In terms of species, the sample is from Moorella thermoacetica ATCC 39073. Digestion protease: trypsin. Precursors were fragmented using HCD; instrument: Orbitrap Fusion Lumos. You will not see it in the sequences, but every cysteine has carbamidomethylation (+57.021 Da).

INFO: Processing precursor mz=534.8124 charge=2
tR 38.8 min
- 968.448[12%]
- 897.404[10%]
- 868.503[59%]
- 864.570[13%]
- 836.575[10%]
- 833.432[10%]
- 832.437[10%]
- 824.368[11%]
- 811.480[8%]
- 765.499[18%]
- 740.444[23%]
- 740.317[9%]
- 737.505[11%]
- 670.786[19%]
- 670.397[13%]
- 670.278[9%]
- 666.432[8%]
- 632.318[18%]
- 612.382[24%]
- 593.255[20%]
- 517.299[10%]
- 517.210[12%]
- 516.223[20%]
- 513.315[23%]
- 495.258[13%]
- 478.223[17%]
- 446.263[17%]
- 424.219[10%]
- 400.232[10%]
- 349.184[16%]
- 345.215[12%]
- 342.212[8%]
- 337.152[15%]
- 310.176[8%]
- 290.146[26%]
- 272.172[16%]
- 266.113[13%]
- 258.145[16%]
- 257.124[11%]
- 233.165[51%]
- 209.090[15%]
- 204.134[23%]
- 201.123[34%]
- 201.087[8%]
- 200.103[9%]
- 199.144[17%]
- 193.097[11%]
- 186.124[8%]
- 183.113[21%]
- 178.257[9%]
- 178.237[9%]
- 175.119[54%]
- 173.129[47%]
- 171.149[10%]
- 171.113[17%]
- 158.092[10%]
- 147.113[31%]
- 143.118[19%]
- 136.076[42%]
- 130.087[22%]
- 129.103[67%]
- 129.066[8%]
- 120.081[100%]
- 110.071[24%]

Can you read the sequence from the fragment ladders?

At charge 2+, a precursor m/z of 534.8124 gives a neutral mass of 1067.610 Da.

y ions, from the C-terminus, starting at water plus a proton (19.018):
y1 175.119: +156.101 = R
y2 272.172: +97.053 = P
y3 400.232: +128.060 = Q
y4 513.315: +113.083 = L/I
y5 612.382: +99.067 = V
y6 740.444: +128.062 = Q
y7 811.480: +71.036 = A
y8 868.503: +57.023 = G
The whole peptide (MH+) lies 200.11 above the last y ion, matching a gap that fits L/I + S, or T + V (order open)

b series, reading in from the N-terminus, initial value a proton (1.007):
b2 201.123: +200.116 = a gap that fits L/I + S, or T + V (order open)
b3 258.145: +57.022 = G

These steps get as far as [200.116]GAQVLQPR, leaving the gaps open. L = Leu or Ile.

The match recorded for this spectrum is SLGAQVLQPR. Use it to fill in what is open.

200.116 = SL (calculated 200.116)
Its calculated mass is 1067.609 Da, and the precursor gives 1067.610.

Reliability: 99%
Annotation: y1-NH3 (158.09), a2 (173.13), y1 (175.12), b2-H2O (183.11), b2 (201.12), int(GAQ) (257.12), b3 (258.15), y2 (272.17), y3 (400.23), y4 (513.32), y5 (612.38), y6 (740.44), y7 (811.48), y8 (868.50)